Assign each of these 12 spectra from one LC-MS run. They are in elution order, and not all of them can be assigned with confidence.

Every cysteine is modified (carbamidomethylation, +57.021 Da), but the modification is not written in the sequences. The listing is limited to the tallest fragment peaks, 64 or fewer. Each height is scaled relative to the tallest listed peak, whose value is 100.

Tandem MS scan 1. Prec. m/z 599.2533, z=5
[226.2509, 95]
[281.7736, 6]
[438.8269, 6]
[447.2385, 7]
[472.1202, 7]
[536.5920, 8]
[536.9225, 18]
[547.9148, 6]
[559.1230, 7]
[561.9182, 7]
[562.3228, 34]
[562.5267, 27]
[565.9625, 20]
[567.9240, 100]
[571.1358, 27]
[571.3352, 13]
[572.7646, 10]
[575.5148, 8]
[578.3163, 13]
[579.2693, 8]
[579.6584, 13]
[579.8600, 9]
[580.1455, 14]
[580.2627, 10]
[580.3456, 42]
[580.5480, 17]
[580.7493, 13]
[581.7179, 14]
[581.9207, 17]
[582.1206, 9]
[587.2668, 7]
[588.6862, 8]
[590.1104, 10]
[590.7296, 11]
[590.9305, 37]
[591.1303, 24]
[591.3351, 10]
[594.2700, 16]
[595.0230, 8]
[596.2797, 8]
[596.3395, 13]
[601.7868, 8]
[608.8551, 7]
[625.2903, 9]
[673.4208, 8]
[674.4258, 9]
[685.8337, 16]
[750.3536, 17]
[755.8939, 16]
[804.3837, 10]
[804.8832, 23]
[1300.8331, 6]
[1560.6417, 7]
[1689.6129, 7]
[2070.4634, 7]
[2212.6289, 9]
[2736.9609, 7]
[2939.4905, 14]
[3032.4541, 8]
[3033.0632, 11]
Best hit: none found
Neutral mass: 2991.230 Da

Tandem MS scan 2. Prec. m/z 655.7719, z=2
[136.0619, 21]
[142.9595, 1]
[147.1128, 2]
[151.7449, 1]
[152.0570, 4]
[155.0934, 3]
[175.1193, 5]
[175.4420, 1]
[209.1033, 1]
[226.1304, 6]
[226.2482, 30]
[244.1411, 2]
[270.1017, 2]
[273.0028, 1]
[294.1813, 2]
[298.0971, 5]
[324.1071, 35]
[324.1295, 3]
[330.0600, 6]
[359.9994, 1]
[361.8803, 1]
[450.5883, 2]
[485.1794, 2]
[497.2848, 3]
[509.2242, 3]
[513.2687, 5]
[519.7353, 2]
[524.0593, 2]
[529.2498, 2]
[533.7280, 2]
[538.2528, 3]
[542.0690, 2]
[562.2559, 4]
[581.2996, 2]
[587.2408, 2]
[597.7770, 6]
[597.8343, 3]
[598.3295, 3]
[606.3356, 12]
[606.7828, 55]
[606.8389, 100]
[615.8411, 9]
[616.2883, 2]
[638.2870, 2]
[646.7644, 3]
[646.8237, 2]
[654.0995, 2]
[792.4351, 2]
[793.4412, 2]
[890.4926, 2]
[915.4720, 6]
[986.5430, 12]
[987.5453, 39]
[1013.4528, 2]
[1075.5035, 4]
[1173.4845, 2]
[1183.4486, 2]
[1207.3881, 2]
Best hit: HCGIS(+79.97)HTGSFK
Match confidence: doubtful, 25%
Alternative assignments: HCGISHTGS(+79.97)FK (doubtful, 20%); HCGISHT(+79.97)GSFK (doubtful, 10%)
Neutral mass: 1309.529 Da
Fragment assignments for the first candidate: 606.7828 (precursor-H3PO4++); 915.4720 (y9-H3PO4); 298.0971 (b2); 1075.5035 (y10-H3PO4); 646.7644 (precursor-H2O++); 538.2528 (y10-H3PO4++); 533.7280 (b10-H3PO4++); 1013.4528 (y9); 294.1813 (y2); 1173.4845 (y10); 270.1017 (a2); 147.1128 (y1); 587.2408 (y10++)

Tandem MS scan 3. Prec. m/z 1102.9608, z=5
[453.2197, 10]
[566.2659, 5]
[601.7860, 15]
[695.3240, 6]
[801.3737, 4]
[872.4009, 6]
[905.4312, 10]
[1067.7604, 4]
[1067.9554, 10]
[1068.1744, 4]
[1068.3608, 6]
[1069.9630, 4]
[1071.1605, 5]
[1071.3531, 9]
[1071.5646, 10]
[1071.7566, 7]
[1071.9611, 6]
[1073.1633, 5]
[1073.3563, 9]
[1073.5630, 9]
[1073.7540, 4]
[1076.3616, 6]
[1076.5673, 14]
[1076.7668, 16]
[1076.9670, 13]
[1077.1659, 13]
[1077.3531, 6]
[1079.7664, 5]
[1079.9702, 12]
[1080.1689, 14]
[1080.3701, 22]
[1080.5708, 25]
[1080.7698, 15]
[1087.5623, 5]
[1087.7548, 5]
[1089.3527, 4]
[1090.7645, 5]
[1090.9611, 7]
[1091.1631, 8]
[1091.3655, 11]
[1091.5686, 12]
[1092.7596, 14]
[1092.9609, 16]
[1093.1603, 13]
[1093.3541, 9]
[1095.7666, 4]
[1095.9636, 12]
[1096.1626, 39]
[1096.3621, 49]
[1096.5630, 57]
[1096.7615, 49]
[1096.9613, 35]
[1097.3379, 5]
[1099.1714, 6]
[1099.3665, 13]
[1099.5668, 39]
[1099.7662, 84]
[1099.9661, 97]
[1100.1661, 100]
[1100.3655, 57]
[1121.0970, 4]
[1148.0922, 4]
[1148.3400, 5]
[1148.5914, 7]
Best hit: no confident match
Neutral mass: 5509.768 Da

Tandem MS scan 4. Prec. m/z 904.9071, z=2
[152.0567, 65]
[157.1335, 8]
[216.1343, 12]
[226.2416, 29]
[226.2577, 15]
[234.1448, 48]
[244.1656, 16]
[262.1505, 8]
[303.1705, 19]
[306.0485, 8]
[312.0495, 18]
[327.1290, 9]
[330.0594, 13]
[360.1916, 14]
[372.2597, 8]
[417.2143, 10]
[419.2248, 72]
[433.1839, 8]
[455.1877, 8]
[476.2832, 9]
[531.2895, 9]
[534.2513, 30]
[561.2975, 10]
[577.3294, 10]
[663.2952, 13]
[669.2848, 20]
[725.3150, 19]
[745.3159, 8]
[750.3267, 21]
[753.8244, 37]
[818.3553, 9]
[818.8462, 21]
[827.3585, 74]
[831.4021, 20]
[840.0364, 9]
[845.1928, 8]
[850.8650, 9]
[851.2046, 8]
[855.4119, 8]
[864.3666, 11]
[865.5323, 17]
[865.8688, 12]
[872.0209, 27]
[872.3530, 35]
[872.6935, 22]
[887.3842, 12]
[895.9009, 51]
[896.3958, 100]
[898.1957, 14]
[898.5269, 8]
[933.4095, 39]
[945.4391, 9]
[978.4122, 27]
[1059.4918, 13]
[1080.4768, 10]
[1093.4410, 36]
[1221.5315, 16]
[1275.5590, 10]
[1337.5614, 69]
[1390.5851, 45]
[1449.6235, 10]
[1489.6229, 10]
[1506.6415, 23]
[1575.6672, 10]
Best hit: no peptide assigned
Neutral mass: 1807.800 Da

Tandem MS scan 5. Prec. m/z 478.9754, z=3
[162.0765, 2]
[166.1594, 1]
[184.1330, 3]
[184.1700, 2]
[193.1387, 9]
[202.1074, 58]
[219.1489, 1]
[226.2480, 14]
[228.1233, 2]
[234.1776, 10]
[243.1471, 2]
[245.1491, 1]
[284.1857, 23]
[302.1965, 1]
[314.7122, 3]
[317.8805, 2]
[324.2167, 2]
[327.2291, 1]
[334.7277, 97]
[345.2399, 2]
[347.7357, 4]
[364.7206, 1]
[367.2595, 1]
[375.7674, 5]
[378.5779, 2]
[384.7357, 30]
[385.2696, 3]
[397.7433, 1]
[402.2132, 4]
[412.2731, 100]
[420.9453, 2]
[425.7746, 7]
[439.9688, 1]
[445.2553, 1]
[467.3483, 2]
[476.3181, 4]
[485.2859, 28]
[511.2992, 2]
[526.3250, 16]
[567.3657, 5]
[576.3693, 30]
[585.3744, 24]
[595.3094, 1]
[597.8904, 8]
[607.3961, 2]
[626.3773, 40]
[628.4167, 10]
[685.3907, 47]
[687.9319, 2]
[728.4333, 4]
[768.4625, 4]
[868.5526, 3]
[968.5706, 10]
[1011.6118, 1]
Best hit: unassigned
Neutral mass: 1433.904 Da

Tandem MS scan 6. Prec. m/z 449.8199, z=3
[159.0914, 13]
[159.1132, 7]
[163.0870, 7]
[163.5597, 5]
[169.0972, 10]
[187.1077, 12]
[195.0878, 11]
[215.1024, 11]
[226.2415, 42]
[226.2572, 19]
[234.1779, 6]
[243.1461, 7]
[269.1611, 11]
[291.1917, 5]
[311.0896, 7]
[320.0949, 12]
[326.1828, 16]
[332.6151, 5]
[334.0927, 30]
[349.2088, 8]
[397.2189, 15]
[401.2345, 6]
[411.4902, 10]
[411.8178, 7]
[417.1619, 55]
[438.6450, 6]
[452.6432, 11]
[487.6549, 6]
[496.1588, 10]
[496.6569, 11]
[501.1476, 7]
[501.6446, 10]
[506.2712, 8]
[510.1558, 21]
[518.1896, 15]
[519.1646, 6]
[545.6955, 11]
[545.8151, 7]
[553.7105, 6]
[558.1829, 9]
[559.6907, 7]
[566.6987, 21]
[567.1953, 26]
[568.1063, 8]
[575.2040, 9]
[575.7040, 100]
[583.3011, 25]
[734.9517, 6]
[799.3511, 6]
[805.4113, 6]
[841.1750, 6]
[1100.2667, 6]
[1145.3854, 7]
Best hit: no reliable match
Neutral mass: 1346.438 Da

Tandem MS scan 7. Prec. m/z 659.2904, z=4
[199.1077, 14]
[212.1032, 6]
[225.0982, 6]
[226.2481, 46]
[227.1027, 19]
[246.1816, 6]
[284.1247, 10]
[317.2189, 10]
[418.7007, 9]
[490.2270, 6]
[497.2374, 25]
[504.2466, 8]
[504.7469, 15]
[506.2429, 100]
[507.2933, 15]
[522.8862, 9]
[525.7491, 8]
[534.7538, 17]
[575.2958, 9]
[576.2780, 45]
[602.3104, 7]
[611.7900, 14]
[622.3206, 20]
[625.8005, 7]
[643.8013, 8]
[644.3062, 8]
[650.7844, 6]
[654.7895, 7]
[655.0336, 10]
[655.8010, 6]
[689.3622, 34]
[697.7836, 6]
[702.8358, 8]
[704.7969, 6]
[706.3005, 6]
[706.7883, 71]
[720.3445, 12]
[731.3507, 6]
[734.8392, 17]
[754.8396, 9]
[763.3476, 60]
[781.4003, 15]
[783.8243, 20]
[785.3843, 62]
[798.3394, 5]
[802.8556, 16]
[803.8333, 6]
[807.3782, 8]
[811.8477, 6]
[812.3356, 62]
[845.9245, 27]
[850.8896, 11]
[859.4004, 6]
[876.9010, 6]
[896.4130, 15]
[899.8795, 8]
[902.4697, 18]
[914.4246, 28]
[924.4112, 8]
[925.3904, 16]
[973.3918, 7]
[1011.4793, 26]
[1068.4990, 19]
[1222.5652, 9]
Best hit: no confident match
Neutral mass: 2633.132 Da

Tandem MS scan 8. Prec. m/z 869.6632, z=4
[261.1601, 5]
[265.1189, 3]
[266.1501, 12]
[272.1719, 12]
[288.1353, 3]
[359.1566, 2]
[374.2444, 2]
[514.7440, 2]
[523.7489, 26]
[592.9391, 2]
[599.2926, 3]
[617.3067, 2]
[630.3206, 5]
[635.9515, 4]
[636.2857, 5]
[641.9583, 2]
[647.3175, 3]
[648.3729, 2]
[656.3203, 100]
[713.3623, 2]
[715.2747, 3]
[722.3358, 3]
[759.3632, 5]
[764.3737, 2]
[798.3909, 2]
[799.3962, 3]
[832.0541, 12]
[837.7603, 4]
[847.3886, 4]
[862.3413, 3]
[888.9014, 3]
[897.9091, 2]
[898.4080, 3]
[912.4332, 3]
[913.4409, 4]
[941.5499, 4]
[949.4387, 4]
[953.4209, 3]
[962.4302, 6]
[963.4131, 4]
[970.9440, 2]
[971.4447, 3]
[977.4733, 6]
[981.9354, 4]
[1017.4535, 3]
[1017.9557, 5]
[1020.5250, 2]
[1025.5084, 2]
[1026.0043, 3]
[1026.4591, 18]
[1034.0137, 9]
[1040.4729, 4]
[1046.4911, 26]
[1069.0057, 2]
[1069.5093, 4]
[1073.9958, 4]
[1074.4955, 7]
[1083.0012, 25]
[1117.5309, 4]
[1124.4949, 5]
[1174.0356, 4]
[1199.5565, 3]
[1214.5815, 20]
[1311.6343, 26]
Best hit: no peptide assigned
Neutral mass: 3474.624 Da

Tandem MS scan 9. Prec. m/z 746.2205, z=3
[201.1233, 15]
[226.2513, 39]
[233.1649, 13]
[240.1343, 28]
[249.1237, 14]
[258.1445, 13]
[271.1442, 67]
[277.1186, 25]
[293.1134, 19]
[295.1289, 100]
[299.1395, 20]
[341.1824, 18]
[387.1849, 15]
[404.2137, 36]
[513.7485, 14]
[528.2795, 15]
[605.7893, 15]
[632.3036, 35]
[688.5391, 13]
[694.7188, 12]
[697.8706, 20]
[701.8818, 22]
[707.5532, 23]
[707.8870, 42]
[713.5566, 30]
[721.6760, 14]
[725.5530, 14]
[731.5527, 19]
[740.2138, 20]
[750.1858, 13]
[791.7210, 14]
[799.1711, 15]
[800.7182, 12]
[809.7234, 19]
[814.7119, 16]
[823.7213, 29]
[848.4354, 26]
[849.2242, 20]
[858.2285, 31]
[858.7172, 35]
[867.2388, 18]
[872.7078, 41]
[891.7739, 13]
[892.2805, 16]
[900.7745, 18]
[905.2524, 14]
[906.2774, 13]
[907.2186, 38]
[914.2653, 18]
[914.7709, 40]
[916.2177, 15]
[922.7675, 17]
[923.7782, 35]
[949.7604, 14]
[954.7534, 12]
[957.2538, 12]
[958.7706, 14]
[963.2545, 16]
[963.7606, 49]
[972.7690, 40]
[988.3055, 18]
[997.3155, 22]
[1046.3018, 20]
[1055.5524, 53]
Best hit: no reliable match
Neutral mass: 2235.640 Da

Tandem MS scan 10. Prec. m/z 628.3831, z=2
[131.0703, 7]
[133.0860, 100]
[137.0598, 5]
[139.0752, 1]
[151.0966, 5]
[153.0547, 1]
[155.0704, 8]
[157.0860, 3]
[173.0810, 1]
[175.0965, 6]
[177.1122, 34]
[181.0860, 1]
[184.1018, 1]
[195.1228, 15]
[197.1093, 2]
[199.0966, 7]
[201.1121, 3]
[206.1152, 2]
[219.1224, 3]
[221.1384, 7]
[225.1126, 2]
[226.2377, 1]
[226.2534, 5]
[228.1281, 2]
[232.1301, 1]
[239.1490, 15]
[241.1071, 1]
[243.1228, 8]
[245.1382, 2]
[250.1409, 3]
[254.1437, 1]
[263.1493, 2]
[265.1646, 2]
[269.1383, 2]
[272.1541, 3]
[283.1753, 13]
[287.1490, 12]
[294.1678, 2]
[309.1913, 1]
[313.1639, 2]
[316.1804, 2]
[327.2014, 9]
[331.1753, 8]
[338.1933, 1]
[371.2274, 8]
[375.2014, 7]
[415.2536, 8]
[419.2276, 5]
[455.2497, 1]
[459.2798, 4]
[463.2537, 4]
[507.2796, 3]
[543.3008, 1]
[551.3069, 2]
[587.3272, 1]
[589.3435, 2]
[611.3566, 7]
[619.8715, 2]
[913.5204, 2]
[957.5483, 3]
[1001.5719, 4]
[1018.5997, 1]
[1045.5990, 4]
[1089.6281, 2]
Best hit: no confident match
Neutral mass: 1254.752 Da

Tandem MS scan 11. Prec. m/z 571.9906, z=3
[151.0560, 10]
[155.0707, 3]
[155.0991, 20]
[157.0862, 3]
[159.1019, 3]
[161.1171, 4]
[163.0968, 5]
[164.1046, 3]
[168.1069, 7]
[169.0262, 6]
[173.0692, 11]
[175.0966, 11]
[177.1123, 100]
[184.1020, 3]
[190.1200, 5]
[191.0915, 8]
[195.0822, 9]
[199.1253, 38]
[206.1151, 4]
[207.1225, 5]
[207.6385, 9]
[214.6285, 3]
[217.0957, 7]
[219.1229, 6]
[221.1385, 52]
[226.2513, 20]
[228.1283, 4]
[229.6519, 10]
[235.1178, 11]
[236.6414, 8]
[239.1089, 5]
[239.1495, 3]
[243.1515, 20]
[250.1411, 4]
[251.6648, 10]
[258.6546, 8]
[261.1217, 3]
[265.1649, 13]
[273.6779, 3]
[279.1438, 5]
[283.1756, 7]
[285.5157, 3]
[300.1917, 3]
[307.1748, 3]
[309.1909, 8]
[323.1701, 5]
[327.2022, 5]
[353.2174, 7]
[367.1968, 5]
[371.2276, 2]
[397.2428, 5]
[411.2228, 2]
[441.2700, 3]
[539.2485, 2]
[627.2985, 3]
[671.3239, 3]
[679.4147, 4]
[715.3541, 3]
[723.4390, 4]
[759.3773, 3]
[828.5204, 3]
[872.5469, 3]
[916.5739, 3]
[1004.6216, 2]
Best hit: unassigned
Neutral mass: 1712.950 Da

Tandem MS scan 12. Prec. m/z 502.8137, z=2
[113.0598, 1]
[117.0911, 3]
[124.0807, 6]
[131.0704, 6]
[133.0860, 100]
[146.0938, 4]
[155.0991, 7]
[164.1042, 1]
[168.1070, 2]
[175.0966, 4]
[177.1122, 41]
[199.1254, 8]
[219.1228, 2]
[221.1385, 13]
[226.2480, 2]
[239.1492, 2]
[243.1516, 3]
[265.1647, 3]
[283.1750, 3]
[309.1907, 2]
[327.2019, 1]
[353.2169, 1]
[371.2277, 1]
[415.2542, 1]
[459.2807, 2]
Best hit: unidentified
Neutral mass: 1003.613 Da

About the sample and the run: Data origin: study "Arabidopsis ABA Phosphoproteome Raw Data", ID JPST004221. Sample: Arabidopsis thaliana. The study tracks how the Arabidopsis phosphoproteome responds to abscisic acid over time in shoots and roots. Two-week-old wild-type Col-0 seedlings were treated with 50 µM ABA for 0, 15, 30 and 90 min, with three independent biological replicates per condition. Sample conditions: strain: Col-0; genotype: wild type; material: shoot; treatment: abscisic acid (ABA); dose: 50 µM; time: 90 min; extract: phosphopeptide enrichment (HAMMOC). The proteins had been digested by trypsin. Acquired on Q Exactive with HCD.